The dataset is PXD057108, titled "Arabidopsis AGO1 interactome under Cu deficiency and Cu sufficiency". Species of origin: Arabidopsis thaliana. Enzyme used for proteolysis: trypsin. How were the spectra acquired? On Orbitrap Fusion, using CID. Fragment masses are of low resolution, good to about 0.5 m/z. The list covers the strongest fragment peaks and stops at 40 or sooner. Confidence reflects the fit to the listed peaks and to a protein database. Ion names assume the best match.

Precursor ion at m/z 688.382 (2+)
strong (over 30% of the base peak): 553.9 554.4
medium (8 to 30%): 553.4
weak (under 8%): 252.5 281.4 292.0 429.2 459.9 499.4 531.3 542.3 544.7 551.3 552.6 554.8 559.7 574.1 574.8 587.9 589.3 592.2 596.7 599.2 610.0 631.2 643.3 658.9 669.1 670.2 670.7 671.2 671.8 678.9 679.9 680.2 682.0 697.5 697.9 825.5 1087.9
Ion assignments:
697.5: y6
825.5: y7
551.3: b4
Candidates, best first:
  C(cam)KYVKPTPVQR (prob. 90%)
PTMs: carbamidomethylation on C1
Molecular formula: C61H102N18O16S
Calculated mass: 1374.7442 Da
Matched intensity: 4%
Backbone bonds with an ion: 2 of 10
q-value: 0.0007
Observed mass: 1374.749 Da
Stretches of unproven order: C1-V4, P6-R11